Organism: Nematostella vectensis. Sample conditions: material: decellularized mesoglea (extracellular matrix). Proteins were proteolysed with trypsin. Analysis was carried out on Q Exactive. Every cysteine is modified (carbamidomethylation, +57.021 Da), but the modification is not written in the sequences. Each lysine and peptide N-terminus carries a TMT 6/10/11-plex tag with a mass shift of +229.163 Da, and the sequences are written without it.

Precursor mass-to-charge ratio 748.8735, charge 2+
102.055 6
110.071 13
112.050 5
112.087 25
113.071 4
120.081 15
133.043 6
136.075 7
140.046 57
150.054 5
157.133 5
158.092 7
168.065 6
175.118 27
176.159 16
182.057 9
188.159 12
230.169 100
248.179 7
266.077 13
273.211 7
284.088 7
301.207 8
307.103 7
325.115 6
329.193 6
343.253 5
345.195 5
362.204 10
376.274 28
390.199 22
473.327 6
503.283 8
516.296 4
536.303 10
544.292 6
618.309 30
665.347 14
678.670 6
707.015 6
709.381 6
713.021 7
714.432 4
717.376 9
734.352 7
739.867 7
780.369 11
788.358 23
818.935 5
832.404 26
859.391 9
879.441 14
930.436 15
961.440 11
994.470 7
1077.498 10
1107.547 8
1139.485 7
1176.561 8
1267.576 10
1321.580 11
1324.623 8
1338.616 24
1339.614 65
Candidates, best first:
* CLDVDECK 50%
* CIDVDECK 40%
Measured neutral mass: 1495.732 Da
Identified fragments, assuming the first: 230.169 cleaved tag; 618.309 b3; 376.274 y1; 832.404 b5; 390.199 b1; 665.347 y3; 879.441 y5; 780.369 y4; 961.440 b6; 362.204 a1; 536.303 y2; 717.376 b4; 503.283 b2; 1107.547 y7; 994.470 y6; 739.867 precursor-H2O 2+; 102.055 E immonium; 133.043 C(cam) immonium